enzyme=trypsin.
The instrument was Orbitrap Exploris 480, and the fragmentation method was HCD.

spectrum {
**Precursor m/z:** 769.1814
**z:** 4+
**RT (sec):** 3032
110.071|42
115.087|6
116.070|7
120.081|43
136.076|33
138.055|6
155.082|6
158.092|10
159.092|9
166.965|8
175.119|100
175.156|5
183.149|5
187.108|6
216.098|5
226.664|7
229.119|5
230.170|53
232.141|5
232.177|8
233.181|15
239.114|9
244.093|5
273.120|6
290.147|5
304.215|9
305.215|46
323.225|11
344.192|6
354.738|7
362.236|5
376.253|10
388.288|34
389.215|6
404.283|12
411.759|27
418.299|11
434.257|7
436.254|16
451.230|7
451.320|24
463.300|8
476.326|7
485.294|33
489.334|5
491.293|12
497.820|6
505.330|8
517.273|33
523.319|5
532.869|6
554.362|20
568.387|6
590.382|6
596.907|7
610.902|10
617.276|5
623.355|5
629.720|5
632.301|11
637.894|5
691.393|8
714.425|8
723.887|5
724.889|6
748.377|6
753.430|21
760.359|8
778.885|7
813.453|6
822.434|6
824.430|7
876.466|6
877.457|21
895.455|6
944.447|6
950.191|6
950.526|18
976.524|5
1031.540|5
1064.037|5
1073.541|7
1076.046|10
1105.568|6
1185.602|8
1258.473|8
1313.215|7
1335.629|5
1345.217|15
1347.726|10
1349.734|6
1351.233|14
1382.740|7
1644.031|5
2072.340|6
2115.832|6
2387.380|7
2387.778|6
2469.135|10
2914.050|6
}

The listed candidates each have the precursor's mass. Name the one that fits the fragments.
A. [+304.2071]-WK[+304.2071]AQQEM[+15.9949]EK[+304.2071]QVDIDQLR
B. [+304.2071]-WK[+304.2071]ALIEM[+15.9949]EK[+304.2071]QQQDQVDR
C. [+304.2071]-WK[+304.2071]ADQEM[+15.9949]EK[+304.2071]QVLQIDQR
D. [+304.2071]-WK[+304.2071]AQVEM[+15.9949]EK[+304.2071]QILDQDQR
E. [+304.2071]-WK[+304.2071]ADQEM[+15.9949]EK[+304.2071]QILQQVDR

Final answer: B, [+304.2071]-WK[+304.2071]ALIEM[+15.9949]EK[+304.2071]QQQDQVDR. Looking at matched b and y ions, we get 5 for A, 12 for B, 5 for C, 5 for D and 8 for E.

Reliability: firm, 99%
Fragment ions:
* 175.119 = y1
* 305.215 = cleaved tag
* 517.273 = y4
* 554.362 = b4++
* 491.293 = b1
* 632.301 = y5
* 610.902 = b5++
* 158.092 = y1-NH3
* 1076.046 = y15++
* 159.092 = imm W
* 463.300 = a1
* 760.359 = y6
* 389.215 = y3
* 273.120 = y2-NH3
* 724.889 = y9++
* 497.820 = b3++
* 1031.540 = y14-H2O++
* 290.147 = y2